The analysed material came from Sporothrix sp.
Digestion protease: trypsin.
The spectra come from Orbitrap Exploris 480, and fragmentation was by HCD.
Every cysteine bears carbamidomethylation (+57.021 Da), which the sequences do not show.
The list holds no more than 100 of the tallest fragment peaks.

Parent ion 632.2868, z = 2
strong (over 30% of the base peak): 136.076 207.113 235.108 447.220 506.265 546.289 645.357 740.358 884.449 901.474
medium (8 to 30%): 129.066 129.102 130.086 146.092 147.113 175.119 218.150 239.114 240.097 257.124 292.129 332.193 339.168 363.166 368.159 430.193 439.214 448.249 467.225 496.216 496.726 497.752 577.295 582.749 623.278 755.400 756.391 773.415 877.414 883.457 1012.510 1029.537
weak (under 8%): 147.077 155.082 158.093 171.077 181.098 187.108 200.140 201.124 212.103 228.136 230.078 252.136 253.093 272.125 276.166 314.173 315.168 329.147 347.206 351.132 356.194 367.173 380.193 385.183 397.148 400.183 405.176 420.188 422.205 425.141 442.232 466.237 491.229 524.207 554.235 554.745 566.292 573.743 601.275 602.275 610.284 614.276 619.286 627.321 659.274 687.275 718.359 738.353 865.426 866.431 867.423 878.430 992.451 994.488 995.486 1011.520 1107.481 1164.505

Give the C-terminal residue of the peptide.
Arginine, symbol R.

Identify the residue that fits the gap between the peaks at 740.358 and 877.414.
Gap of 137.056 observed, consistent with residue mass 137.059 for histidine (H).

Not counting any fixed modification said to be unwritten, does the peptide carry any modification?
No reportable modification.

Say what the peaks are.
175.119 = y1 +R; 276.166 = y2 +T; 347.206 = y3 +A; 448.249 = y4 +T; 577.295 = y5 +E; 740.358 = y6 +Y; 877.414 = y7 +H; 439.214 = y7++; 992.451 = y8 +D; 496.726 = y8++; 1107.481 = y9 +D; 554.235 = y9++; 1164.505 = y10 +G; 582.749 = y10++; 272.125 = b3 +VGD; 524.207 = b5 +DH; 687.275 = b6 +Y; 158.093 = y1-NH3; 573.743 = y10-H2O++; 129.102 = a2; 496.216 = a5; 623.278 = prec-H2O++; 425.141 = internal-GDDH; 136.076 = immonium Y

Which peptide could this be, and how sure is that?
VGDDHYETATR
Reliability: 0.99

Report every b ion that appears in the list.
b3, b5 and b6.

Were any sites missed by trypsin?
No.

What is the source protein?
ATP synthase subunit beta (ATP2, A0ABP0BD72, Sporothrix eucalyptigena), residues 400 to 410 (other genes whose proteins hold it: 1).

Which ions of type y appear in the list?
y1, y2, y3, y4, y5, y6, y7, y8, y9 and y10.